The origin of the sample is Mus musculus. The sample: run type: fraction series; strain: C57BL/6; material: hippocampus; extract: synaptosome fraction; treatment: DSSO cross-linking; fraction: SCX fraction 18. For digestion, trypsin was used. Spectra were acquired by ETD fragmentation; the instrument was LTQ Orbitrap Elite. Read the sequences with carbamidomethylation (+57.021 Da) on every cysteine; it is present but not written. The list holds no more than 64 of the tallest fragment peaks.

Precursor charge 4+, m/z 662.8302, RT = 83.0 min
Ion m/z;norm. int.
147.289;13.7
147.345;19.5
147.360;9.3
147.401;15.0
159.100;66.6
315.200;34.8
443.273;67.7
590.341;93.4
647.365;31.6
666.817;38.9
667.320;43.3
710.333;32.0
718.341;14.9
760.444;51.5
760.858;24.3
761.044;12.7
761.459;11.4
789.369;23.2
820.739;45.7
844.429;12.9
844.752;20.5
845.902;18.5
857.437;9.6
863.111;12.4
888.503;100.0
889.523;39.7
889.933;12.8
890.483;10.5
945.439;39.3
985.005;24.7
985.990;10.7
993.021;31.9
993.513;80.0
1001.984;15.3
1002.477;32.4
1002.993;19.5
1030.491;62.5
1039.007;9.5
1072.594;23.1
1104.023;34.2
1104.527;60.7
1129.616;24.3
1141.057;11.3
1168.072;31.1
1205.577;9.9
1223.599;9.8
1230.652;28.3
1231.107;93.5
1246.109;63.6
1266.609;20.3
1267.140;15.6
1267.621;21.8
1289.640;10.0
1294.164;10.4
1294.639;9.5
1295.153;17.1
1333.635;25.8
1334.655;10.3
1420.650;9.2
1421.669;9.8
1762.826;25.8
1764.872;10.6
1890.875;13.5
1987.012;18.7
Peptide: TARPFGIQSPGTSQIEQSPMM[Oxidation]GRR (0.55) or TARPFGIQSPGTSQIEQSPM[Oxidation]MGRR (0.45)
Too few site-determining ions to place the modification firmly.
Species: Mus musculus
Annotated peaks (best match): c8 = 888.503 | c5 = 590.341 | c4 = 443.273 | z1 = 159.100 | c23++ = 1246.109 | z19++ = 1030.491 | z20++ M+1 = 1104.527 | c7 = 760.444 | z22+++ = 820.739 | z11++ M+1 = 667.320 | z17++ = 945.439 | z11++ = 666.817 | z2 = 315.200 | z20++ = 1104.023 | z12++ = 710.333 | c6 = 647.365 | c22++ = 1168.072 | c12 = 1230.652 | z11+H = 1333.635 | z16+H = 1762.826 | z13++ = 760.858 | c11 = 1129.616 | z14++ = 789.369 | c10 = 1072.594 | z18++ = 1001.984 | z17+H = 1890.875 | c16++ = 844.429 | z10+H = 1205.577